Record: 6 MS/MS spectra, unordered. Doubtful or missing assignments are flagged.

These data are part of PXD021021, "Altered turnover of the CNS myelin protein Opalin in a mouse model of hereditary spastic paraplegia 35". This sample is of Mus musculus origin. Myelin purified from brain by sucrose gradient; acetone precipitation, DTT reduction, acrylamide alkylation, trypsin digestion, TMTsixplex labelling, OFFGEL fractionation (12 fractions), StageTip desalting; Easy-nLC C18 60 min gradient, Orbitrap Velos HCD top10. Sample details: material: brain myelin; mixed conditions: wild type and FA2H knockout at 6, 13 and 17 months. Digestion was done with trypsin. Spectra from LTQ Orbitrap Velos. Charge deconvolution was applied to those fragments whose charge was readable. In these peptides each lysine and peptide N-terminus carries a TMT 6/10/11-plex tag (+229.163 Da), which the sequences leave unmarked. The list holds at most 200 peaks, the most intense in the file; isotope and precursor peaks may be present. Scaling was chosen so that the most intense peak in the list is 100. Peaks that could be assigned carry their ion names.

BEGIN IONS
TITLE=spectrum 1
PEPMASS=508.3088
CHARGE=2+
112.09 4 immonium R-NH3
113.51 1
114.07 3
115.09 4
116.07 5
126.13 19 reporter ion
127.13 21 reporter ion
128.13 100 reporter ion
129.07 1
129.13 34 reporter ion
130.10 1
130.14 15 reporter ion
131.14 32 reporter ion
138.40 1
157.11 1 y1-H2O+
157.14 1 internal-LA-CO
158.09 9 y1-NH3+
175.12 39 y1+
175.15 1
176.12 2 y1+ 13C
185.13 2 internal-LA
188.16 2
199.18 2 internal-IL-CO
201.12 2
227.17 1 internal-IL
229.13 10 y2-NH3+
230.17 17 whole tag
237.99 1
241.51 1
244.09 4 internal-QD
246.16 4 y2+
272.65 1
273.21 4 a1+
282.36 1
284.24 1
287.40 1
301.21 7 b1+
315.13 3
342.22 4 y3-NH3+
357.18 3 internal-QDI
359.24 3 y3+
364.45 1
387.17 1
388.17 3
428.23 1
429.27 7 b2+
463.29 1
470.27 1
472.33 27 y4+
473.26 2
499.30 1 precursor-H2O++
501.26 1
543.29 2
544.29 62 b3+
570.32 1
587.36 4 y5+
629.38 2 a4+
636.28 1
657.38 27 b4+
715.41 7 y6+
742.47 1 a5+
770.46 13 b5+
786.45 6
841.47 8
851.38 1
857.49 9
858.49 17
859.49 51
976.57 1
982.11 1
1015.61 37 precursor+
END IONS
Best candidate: AQDILAR
Conf.: 90%
Chemical formula: C41[13C]4H79N12[15N]O13
Error: +0.6 ppm
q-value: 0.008

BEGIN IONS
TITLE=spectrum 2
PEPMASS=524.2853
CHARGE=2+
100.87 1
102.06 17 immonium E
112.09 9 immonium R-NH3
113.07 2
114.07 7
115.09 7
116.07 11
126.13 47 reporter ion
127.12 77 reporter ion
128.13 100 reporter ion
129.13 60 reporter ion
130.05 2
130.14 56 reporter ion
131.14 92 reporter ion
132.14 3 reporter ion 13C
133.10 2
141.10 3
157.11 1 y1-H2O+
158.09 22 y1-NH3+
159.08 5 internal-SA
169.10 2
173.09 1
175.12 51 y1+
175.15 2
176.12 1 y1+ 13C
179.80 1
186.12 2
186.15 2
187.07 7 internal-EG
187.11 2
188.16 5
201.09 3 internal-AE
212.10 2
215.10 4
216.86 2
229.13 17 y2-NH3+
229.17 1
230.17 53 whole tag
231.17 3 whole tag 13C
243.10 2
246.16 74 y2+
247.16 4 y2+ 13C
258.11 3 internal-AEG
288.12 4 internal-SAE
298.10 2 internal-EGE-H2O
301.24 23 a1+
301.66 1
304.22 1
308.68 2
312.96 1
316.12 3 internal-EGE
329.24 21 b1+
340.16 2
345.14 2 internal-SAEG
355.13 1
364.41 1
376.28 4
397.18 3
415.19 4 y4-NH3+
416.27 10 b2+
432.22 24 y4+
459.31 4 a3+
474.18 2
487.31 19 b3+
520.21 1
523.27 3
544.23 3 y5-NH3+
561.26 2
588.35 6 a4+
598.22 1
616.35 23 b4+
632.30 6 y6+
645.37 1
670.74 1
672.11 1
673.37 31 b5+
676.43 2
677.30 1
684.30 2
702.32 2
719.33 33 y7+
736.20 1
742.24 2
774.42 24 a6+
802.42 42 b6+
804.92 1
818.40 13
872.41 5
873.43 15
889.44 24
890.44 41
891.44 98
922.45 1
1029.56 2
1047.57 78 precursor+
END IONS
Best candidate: VSAEGEAR
Conf.: 85%
Chemical formula: C40[13C]4H75N12[15N]O16
Error: +0.1 ppm
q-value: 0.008

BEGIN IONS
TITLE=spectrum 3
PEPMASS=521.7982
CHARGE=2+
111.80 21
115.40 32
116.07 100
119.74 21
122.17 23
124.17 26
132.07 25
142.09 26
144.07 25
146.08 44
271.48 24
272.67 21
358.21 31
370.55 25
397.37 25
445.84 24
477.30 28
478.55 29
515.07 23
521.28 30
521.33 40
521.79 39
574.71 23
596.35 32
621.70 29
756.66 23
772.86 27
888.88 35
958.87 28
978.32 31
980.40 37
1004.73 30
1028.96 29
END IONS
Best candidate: not identified

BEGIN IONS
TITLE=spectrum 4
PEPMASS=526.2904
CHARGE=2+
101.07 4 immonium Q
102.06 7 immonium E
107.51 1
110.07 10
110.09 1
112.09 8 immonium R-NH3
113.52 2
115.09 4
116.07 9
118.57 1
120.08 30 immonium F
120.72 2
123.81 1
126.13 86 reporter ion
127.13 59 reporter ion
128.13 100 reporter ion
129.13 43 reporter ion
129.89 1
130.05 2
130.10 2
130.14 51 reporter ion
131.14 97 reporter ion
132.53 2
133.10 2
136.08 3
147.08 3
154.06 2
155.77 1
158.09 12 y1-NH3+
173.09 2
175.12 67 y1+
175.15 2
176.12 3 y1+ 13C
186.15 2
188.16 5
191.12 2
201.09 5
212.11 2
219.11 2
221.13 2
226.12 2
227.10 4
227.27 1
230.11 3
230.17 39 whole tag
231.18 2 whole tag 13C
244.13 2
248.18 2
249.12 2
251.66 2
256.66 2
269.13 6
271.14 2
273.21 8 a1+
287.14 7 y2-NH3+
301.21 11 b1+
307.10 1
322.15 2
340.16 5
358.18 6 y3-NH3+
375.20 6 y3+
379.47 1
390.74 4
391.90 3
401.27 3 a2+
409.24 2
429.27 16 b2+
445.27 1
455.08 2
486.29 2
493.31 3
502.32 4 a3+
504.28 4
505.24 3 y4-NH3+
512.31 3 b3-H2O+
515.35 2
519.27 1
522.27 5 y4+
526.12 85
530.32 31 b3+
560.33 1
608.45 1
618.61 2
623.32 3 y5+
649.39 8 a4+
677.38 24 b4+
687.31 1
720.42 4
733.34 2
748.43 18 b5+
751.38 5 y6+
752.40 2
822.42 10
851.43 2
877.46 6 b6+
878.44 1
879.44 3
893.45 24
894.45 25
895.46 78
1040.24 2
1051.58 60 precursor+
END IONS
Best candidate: AQTFAER
Conf.: 80%

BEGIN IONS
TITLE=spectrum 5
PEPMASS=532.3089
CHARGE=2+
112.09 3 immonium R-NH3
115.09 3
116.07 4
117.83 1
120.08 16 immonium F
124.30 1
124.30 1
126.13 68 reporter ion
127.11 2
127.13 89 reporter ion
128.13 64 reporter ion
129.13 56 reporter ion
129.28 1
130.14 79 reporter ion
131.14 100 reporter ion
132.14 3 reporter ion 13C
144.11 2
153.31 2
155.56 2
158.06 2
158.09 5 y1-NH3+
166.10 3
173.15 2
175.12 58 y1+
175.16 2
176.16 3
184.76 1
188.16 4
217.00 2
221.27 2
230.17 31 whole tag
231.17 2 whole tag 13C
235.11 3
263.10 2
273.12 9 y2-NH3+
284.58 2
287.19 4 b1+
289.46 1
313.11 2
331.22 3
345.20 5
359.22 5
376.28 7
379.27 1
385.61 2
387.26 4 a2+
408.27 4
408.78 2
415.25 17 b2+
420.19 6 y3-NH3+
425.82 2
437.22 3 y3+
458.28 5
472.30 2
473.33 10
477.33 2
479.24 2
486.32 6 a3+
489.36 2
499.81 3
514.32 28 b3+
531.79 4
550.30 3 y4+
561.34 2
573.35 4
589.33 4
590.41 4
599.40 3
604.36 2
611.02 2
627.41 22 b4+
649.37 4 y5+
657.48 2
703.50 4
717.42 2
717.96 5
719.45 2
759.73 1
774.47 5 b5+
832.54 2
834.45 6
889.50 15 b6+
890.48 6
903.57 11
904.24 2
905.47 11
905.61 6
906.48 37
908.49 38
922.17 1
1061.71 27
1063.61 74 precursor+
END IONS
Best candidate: GQVLFDR
Conf.: 75%

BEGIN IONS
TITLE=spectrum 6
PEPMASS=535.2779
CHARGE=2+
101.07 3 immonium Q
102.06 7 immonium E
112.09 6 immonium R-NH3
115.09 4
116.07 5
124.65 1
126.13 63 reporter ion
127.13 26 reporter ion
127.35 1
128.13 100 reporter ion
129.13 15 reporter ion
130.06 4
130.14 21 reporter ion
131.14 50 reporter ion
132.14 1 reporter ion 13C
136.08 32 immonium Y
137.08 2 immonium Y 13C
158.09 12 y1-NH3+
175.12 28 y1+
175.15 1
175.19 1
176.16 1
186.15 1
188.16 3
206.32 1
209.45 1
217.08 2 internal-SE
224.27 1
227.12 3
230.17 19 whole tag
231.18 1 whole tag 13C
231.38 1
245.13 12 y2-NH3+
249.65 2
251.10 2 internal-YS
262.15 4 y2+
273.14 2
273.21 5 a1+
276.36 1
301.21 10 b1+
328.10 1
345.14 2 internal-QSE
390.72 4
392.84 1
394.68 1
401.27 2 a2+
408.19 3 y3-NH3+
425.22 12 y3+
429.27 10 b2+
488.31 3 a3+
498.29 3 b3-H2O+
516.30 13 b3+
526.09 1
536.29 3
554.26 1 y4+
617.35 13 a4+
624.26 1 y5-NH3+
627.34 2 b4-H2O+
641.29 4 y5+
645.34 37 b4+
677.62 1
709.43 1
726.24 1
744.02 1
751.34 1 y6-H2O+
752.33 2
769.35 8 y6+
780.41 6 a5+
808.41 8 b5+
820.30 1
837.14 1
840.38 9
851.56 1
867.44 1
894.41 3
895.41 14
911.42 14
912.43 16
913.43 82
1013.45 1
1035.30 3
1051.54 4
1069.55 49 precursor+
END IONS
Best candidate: AQSEYSR
Conf.: 90%
Chemical formula: C42[13C]4H73N12[15N]O16
Error: +0.9 ppm
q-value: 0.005